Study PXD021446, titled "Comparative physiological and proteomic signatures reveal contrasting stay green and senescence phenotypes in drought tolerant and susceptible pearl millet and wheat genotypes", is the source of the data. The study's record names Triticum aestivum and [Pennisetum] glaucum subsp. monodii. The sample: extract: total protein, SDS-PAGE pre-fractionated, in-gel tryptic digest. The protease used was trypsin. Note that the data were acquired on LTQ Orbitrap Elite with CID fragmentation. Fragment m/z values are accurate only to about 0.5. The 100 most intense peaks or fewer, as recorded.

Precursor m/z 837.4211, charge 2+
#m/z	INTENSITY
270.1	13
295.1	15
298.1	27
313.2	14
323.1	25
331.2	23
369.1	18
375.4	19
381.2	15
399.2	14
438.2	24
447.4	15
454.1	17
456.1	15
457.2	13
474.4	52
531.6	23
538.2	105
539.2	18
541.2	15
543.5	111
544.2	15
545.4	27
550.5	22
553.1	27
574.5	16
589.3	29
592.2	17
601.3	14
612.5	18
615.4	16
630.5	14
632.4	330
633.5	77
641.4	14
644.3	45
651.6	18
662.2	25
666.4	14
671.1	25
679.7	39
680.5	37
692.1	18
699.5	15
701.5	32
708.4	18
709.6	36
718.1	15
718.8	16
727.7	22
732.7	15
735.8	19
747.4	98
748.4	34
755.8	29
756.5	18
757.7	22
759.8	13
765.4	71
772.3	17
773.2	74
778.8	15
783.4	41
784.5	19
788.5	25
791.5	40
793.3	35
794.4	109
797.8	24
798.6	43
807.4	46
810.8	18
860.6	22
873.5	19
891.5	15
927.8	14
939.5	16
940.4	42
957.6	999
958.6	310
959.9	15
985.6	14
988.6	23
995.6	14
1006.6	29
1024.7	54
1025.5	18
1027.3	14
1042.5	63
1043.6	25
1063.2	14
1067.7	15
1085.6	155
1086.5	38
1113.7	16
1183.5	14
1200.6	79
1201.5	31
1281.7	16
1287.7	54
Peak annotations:
474.4 → y4
545.4 → y5
632.4 → y6
747.4 → y7
860.6 → y8
957.6 → y9
1085.6 → y10
543.5 → y10++
1287.7 → y12
644.3 → y12++
589.3 → b6
1042.5 → b10
1200.6 → b12
298.1 → b3-H2O
633.5 → y6 isotope
748.4 → y7 isotope
958.6 → y9 isotope
1043.6 → b10 isotope
1086.5 → y10 isotope
1201.5 → b12 isotope
First choice: EGEASDKPIDSAVLSR - 99%
Calculated monoisotopic mass: 1672.8268 Da
Error: +0.5 ppm
Bonds covered: 8 of 15
Measured neutral mass: 1672.828 Da